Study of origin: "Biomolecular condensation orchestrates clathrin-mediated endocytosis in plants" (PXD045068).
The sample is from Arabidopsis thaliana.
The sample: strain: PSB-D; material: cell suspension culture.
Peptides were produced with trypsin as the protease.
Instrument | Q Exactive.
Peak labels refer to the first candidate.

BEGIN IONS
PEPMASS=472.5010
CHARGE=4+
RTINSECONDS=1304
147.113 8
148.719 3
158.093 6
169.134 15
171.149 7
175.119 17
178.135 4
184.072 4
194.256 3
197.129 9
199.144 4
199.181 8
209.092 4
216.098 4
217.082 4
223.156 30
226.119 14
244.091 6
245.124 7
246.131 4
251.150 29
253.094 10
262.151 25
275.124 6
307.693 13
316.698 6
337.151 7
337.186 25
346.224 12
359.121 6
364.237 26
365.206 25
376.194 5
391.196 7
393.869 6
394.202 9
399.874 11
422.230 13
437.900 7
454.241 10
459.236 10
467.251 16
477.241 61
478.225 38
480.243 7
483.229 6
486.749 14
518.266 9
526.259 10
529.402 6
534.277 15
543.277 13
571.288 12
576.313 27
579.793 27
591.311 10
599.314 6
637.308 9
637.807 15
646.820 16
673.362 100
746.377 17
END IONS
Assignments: 158.09 [y1-NH3], 169.13 [internal PV-CO], 175.12 [y1], 197.13 [internal PV], 216.10 [internal TN], 223.16 [a2], 244.09 [internal NE], 245.12 [y2-NH3], 251.15 [b2], 253.09 [internal HN[Deamidated]], 262.15 [y2], 307.69 [b5(2+)], 337.19 [y6(2+)], 346.22 [b3-H2O], 359.12 [internal N[Deamidated]NE], 364.24 [b3], 365.21 [b6(2+)], 376.19 [y3], 422.23 [b7(2+)], 437.90 [b11(3+)], 459.24 [y4-H2O], 477.24 [y4], 486.75 [b8(2+)], 571.29 [y10-NH3(2+)], 576.31 [y5], 579.79 [y10(2+)], 599.31 [b10-NH3(2+)], 637.31 [y11(2+)], 673.36 [y6]
Leading candidate: HIILHN[Deamidated]NENKPVTNSR (probable, 95%); alternatively HIILHNN[Deamidated]ENKPVTNSR (unlikely, 5%)
Mods: deamidation on N6 | Mass error: -0.5 ppm | Matched intensity: 65% | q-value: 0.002 | Precursor neutral mass: 1885.975 Da | Order not fixed by the main ion series: H1-I2, L4-H5, N9-K10